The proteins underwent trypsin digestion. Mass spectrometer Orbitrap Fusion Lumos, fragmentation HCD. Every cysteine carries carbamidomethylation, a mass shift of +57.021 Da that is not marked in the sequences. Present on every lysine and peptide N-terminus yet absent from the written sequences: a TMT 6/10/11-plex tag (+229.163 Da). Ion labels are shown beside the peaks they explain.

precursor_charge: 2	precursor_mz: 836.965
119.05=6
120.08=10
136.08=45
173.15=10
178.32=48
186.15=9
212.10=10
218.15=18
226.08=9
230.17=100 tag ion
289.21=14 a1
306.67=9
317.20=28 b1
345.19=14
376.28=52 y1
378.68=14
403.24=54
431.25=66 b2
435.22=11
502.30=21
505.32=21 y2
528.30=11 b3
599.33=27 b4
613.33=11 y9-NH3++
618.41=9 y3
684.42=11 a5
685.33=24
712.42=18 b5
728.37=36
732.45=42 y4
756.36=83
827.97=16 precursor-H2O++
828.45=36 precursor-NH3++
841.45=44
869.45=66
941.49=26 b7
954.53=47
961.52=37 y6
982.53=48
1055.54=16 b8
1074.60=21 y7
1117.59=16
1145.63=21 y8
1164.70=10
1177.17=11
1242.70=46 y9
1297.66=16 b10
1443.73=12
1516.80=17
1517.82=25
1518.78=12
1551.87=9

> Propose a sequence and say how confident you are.
SNPALNDNLEK, probability 99%

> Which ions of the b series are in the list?
b1, b2, b3, b4, b5, b7, b8 and b10.

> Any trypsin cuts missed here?
Zero.